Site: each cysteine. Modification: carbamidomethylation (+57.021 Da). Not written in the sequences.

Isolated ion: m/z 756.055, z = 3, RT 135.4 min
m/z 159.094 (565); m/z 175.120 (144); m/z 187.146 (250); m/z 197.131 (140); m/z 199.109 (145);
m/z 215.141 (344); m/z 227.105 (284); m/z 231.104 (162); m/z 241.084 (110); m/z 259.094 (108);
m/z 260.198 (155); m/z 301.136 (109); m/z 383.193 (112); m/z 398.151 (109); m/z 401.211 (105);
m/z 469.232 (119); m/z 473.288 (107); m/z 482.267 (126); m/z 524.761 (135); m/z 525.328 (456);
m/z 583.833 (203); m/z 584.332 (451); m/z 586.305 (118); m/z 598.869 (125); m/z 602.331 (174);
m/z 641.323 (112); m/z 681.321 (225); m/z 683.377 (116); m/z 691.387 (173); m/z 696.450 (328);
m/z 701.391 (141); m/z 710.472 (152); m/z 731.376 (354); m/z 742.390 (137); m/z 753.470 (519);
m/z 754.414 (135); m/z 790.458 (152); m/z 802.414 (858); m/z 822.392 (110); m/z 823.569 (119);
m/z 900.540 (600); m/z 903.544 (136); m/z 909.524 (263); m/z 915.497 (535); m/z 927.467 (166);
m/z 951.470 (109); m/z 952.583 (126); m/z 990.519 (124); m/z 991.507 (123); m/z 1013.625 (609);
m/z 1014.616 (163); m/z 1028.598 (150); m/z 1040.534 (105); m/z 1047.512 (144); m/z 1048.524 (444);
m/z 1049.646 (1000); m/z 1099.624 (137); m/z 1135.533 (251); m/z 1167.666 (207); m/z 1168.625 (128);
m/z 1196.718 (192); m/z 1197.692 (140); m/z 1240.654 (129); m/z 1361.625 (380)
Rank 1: EEWNNFSYFPEITHIVIK [very likely]
PTMs: none
Elemental formula: C108H152N24O30
Explained intensity: 21%
Bonds covered: 6 of 17
Protein match: Tyrosine-protein kinase JAK1 (JAK1, P23458)
Protein positions: 361-378
Taxon: Homo sapiens
Peak annotations:
| m/z | ion |
|---|---|
| 260.198 | y2 +IK |
| 710.472 | y6 |
| 952.583 | y8 +EI |
| 1049.646 | y9 +P |
| 525.328 | y9^2 |
| 1196.718 | y10 +F |
| 598.869 | y10^2 |
| 259.094 | b2 +EE |
| 241.084 | b2-18 |
| 231.104 | a2 |
| 159.094 | imm(W) |

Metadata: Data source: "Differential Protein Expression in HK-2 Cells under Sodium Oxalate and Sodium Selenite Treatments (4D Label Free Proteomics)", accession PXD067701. This sample is of Homo sapiens origin. Experimental condition: strain: HK-2; material: cells. Protein cleavage by trypsin. Setup: Q Exactive, HCD.